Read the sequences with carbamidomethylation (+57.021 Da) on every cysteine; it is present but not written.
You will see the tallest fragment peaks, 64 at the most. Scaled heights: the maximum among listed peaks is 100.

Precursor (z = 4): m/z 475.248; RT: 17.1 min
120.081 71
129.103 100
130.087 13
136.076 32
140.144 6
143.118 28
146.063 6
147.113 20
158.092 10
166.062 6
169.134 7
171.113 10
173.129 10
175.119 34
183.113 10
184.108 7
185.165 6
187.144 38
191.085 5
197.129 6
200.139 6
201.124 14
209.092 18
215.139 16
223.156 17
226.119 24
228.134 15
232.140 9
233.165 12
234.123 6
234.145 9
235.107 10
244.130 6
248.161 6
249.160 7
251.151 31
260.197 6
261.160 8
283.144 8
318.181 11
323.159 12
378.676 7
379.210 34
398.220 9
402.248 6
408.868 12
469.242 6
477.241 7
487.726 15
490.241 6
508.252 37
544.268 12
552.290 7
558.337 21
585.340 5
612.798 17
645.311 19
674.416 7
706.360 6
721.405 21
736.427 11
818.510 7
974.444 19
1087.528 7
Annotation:
  175.119 y1 +R
  232.140 y2 +G
  379.210 y3 +F
  508.252 y4 +E
  645.311 y5 +H
  323.159 y5^2
  974.444 y8 +SNQ
  487.726 y8^2
  1087.528 y9 +L
  544.268 y9^2
  612.798 y10^2 +H
  408.868 y10^3
  552.290 y14^3
  244.130 b2 +DK
  158.092 y1-NH3
  490.241 y4-H2O
  378.676 y6-NH3^2
  226.119 b2-H2O
  283.144 b3-H2O
  318.181 internal GIF
  398.220 internal FLH
  120.081 F immonium
Putative peptide: DKGIFLHLSNQHEFGR
How sure: 0.98
Mods: none | Molecular formula: C85H128N26O24 | Intensity explained: 40% | Backbone bonds with an ion: 9 of 15

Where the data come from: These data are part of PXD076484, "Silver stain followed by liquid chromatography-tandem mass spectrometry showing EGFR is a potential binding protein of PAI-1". Sample organism: Homo sapiens. Conditions of this sample: strain: Panc-1; material: pancreatic ductal adenocarcinoma cells; treatment: pull-down with bait Flag-PAI-1; extract: anti-Flag immunoprecipitate. The protein sample was treated with trypsin for digestion. Spectra were recorded on Q Exactive Plus using HCD fragmentation.